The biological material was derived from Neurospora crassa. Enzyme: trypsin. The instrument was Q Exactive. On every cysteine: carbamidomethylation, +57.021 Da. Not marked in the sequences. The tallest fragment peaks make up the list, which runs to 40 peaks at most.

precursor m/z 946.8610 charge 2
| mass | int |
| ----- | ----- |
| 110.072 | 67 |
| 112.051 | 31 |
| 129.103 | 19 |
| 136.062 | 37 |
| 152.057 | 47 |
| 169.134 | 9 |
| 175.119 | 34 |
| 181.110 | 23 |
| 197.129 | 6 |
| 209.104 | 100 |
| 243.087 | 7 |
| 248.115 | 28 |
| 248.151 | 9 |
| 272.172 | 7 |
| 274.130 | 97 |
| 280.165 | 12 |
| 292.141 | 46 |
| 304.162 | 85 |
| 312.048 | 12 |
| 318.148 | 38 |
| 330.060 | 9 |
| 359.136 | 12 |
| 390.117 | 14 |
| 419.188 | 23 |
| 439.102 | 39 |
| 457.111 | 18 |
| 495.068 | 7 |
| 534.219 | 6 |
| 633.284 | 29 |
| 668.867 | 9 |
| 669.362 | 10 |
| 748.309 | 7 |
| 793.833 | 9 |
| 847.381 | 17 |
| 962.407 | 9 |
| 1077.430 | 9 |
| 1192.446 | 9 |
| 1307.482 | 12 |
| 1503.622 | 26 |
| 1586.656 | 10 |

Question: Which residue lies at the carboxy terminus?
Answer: It is arginine (R).

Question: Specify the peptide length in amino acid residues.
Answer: Number of residues: 16.

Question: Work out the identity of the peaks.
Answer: 175.119 is y1 +R; 304.162 is y2 +E; 419.188 is y3 +D; 534.219 is y4 +D; 633.284 is y5 +V; 748.309 is y6 +D; 847.381 is y7 +V; 962.407 is y8 +D; 1077.430 is y9 +D; 1192.446 is y10 +D; 1307.482 is y11 +D; 1503.622 is y13 +PV; 209.104 is b2 +HA; 390.117 is b3 +T(+79.97); 1586.656 is y14-H3PO4; 793.833 is y14-H3PO4++; 292.141 is b3-H3PO4; 181.110 is a2; 169.134 is internal-PV-CO; 197.129 is internal-PV; 110.072 is imm(H)

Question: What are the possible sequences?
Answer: HAT(+79.97)PVDDDDVDVDDER - 99%

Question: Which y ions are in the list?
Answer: y1, y2, y3, y4, y5, y6, y7, y8, y9, y10, y11 and y13.

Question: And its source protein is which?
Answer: Rad50/SbcC-type AAA domain-containing protein (NCU02402, Q7S4N3), residues 52 to 67.

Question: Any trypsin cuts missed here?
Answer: No.

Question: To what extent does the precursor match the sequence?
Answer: The calculated m/z is 946.8627, so the error is -1.8 ppm.